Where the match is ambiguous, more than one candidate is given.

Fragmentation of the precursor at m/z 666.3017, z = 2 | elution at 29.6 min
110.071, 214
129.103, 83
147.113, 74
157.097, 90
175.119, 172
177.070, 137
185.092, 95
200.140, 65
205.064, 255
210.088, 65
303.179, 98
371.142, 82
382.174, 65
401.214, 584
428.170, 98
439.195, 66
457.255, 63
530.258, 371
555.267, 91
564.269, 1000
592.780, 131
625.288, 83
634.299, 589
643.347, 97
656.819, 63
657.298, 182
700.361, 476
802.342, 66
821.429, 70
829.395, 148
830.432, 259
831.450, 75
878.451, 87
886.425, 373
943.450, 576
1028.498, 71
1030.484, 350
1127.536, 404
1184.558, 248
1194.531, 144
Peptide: M[+15.9949]GPSGGEGIEPER, very high, 99%
Mods: oxidation on M1 | Molecular formula: C53H86N16O22S | Calculated mass: 1330.5823 Da | Mass error: +4.9 ppm | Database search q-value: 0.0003 | Protein match: LIM and SH3 domain protein 1 (Lasp1, Q99MZ8) | Location: 131-143 | Observed mass: 1330.589 Da
Labelled peaks: y1+ at 175.119; y3+ at 401.214; y4+ at 530.258; y5+ at 643.347; y6+ at 700.361; y8+ at 886.425; y9+ at 943.450; y10+ at 1030.484; y11+ at 1127.536; y11++ at 564.269; y12+ at 1184.558; y12++ at 592.780; b2+ at 205.064; b9+ at 802.342; y11-H2O++ at 555.267; b4-H2O+ at 371.142; b5-CH4SO+ at 382.174; b6-CH4SO+ at 439.195; a2+ at 177.070; precursor-CH4SO++ at 634.299; precursor-H2O++ at 657.298; int(PS-CO) at 157.097; int(PS) at 185.092

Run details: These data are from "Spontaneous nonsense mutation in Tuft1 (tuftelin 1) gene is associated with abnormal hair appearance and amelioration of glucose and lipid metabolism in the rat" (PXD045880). Organism: Rattus norvegicus. Sample conditions: strain: BXH6 recombinant inbred; material: liver; genotype: wild type. Protein digestion was performed with trypsin. Instrument used: Orbitrap Exploris 480. Fragmentation used: HCD.